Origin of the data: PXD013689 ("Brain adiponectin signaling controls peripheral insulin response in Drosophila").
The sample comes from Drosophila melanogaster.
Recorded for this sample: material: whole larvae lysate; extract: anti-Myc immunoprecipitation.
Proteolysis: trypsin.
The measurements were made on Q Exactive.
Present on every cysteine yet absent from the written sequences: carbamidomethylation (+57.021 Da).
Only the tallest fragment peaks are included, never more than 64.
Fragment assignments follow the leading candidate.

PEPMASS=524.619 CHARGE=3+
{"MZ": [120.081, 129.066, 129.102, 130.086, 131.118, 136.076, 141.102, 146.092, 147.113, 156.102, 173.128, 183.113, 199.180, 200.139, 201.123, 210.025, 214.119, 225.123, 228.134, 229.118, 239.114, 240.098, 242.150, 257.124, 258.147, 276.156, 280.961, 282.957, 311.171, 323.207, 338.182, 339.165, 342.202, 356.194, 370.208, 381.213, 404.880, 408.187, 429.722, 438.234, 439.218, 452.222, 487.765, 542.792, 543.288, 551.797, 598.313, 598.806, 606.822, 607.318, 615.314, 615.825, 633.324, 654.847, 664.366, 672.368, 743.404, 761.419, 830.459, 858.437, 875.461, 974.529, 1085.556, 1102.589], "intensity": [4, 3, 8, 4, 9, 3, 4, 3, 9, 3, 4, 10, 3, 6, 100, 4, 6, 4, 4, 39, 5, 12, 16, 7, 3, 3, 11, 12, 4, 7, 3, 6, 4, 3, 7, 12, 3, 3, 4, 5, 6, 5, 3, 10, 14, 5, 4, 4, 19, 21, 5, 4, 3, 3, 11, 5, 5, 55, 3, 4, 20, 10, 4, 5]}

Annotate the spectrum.
147.113 = y1; 276.156 = y2; 439.218 = y3; 664.366 = y5; 761.419 = y6; 381.213 = y6²⁺; 875.461 = y7; 438.234 = y7²⁺; 974.529 = y8; 487.765 = y8²⁺; 1102.589 = y9; 551.797 = y9²⁺; 615.825 = y10²⁺; 672.368 = y11²⁺; 229.118 = b2; 342.202 = b3; 598.313 = b5; 129.102 = y1-H2O; 130.086 = y1-NH3; 258.147 = y2-H2O; 743.404 = y6-H2O; 858.437 = y7-NH3; 429.722 = y7-NH3²⁺; 1085.556 = y9-NH3; 542.792 = y9-H2O²⁺; 543.288 = y9-NH3²⁺; 606.822 = y10-H2O²⁺; 607.318 = y10-NH3²⁺; 201.123 = a2; 200.139 = internal-QV-CO; 214.119 = internal-VN; 228.134 = internal-QV; 242.150 = internal-LQ; 257.124 = internal-QQ; 311.171 = internal-VNP; 323.207 = internal-PPK; 356.194 = internal-QQV; 370.208 = internal-LQQ; 615.314 = internal-PPKYE; 136.076 = imm. Y

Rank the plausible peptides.
DLLQQVNPPKYEK (very high)